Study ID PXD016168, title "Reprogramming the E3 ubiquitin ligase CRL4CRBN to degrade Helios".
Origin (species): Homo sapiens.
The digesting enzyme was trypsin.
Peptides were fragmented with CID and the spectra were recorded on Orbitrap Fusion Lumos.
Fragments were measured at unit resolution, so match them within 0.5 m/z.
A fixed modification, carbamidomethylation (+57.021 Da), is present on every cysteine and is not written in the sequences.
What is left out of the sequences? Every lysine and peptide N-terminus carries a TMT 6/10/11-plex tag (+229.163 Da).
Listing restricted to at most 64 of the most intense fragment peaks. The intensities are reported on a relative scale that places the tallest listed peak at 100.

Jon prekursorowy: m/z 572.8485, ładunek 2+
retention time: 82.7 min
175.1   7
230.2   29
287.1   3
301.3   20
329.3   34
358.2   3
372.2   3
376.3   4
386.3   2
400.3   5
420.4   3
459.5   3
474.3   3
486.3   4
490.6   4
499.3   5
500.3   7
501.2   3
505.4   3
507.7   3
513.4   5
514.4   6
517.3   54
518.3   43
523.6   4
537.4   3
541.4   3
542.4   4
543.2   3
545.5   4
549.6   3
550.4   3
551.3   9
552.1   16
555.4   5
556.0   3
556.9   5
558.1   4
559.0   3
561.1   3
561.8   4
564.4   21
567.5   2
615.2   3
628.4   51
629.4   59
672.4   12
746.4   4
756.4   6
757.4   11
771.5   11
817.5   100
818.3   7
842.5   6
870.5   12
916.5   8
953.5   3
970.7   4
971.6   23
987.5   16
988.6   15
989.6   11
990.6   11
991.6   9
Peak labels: {"y1 +R": 175.1, "y4 +QLT": 517.3, "b1 +G": 287.1, "b2 +L": 400.3, "b3 +L": 513.4, "b4 +D": 628.4, "b5 +Q": 756.4, "b7 +LT": 970.7, "y4-18": 499.3, "y4-17": 500.3, "b7-17": 953.5}
Proposed peptides:
- GLLDQLTR - high, 95%
PTMs: only the fixed ones
Chemical formula: C47[13C]4H90N13[15N]O15
Calculated mass: 1143.6815 Da
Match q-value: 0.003
Protein: Integrator complex subunit 6-like (INTS6L, Q5JSJ4)
Protein positions: 519-526
Organism: Homo sapiens
Neutral mass: 1143.682 Da
Order not fixed by the main ion series: L6-T7